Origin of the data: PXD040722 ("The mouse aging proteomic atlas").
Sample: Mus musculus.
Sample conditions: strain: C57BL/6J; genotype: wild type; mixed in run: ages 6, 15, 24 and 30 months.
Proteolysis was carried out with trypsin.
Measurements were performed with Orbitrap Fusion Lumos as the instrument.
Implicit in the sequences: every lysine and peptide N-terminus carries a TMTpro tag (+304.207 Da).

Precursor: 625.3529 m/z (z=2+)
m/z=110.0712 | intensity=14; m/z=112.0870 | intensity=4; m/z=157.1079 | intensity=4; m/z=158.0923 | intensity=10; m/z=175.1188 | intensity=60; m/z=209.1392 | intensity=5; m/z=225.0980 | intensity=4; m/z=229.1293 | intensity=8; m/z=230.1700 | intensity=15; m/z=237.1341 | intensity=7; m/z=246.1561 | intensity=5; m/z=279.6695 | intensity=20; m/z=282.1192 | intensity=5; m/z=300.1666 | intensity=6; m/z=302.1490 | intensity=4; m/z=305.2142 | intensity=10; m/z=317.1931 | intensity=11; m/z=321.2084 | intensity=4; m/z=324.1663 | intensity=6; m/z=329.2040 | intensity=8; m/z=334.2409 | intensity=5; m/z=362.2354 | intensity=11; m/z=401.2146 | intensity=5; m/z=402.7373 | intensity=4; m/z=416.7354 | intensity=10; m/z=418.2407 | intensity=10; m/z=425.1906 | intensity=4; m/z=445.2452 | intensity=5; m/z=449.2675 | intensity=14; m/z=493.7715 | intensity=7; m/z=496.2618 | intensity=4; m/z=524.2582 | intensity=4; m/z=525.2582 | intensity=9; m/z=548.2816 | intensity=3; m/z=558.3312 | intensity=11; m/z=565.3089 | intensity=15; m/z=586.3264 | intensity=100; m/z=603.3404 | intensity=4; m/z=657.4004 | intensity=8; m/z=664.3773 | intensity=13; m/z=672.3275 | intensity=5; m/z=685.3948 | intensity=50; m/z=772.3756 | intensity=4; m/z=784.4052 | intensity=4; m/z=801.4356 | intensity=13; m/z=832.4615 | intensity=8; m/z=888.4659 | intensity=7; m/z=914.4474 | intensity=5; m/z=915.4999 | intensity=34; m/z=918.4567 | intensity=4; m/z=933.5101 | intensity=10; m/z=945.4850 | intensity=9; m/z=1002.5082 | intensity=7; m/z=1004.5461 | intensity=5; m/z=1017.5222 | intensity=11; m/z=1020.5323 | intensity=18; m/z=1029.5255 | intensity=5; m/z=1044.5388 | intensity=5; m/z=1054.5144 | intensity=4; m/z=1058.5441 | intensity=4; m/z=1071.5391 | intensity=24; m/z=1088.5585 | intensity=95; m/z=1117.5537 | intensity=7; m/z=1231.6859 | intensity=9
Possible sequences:
1. GSHVFTAAR: very strong, 99%
PTMs: only the fixed ones
Chemical formula: C49[13C]7H89N15[15N]2O15
Calculated mass: 1248.6900 Da
Bonds covered: 8 of 8
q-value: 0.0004
Protein: Lupus La protein homolog (Ssb, P32067)
Location: 341-349
Residues the ladder does not order: none
Matched peaks: {"175.12": "y1", "246.16": "y2", "317.19": "y3", "418.24": "y4", "565.31": "y5", "664.38": "y6", "801.44": "y7", "888.47": "y8", "362.24": "b1", "449.27": "b2", "586.33": "b3", "685.39": "b4", "832.46": "b5", "416.74": "b5++", "933.51": "b6", "1004.55": "b7", "157.11": "y1-H2O", "158.09": "y1-NH3", "229.13": "y2-NH3", "300.17": "y3-NH3", "548.28": "y5-NH3", "784.41": "y7-NH3", "915.50": "b6-H2O", "493.77": "b7-H2O++", "334.24": "a1", "558.33": "a3", "657.40": "a4", "209.14": "internal HV-CO", "225.10": "internal SH", "237.13": "internal HV", "324.17": "internal SHV", "110.07": "immonium H", "112.09": "immonium R-NH3", "305.21": "whole tag"}